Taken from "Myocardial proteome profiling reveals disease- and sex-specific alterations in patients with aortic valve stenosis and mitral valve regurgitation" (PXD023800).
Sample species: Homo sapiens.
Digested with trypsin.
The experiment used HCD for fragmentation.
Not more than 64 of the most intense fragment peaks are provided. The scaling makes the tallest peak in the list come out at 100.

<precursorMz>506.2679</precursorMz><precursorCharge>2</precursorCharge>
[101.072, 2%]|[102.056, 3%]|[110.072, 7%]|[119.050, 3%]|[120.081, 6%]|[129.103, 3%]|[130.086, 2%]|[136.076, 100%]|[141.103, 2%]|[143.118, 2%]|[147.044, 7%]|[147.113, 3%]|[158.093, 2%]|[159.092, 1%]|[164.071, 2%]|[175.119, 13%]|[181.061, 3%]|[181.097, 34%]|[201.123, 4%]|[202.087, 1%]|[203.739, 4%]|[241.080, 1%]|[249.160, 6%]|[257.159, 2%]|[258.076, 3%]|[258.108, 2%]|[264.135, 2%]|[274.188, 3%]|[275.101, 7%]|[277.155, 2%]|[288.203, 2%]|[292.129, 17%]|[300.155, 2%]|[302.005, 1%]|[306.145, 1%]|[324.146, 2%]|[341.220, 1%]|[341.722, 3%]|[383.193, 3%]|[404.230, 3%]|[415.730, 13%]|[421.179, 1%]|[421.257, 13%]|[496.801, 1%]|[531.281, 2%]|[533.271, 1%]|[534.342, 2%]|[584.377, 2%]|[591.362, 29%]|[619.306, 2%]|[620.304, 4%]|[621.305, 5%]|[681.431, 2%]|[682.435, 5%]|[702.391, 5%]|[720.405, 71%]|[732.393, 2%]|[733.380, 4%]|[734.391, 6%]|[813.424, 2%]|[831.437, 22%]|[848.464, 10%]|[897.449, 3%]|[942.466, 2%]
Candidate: YQEGIFVR
Probability correct: 99%
Mods: none
Mass error: +2.7 ppm
Intensity explained: 69%
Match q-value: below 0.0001
Taxon: Homo sapiens
Neutral mass: 1010.521 Da
Stretches of unproven order: none
Labelled peaks: 101.072: immonium Q; 102.056: immonium E; 120.081: immonium F; 136.076: immonium Y; 158.093: y1-NH3; 175.119: y1; 257.159: y2-NH3; 258.108: int QE; 264.135: a2; 274.188: y2; 275.101: b2-NH3; 292.129: b2; 300.155: int EGI; 404.230: y3-NH3; 415.730: y7-H2O++; 421.257: y3; 534.342: y4; 591.362: y5; 702.391: y6-H2O; 720.405: y6; 831.437: y7-NH3; 848.464: y7